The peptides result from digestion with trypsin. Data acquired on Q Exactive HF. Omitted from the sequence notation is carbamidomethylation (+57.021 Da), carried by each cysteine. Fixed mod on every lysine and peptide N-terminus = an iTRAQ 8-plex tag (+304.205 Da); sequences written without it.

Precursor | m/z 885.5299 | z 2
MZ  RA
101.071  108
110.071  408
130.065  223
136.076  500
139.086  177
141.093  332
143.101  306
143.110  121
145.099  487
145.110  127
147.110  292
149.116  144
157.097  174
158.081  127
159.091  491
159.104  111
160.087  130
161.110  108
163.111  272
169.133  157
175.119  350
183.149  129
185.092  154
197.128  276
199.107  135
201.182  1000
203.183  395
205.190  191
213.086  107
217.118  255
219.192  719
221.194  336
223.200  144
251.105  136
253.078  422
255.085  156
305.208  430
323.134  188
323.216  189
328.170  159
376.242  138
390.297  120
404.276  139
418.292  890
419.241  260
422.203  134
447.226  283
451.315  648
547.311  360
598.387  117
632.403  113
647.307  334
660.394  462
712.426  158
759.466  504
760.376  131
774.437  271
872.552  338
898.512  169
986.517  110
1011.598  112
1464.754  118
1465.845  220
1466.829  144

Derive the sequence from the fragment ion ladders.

Precursor m/z 885.5299 at 2+ works out to 1769.045 Da neutral mass.

The y ions, taken from the C-terminus, build up from water plus a proton (19.018):
y1 451.315: +432.297 = K(+304.21)
y2 598.387: +147.072 = F
y3 712.426: +114.039 = N
y4 898.512: +186.086 = W
y5 1011.598: +113.086 = L/I
From the last y ion up to MH+: 758.45 = a stretch of undetermined residues

b ions, from the N-terminus, starting at a proton (1.007):
b2 547.311: +546.304 = a mass that would fit N + Q, after taking off the terminal +304.21
b3 660.394: +113.083 = L/I
b4 759.466: +99.072 = V
b5 872.552: +113.086 = L/I

Sequence with mass gaps: <546.304>LVLWNFK. Each L may be isoleucine.

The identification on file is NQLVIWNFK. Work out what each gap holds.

The gap of 546.304 is (itraq8)-NQ, calculated 546.307.
Peptide mass: 1769.045 Da (calculated).

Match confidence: high, 99%
Identified fragments: 451.315 y1 | 598.387 y2 | 712.426 y3 | 898.512 y4 | 1011.598 y5 | 547.311 b2 | 660.394 b3 | 759.466 b4 | 872.552 b5 | 632.403 a3 | 101.071 imm Q | 159.091 imm W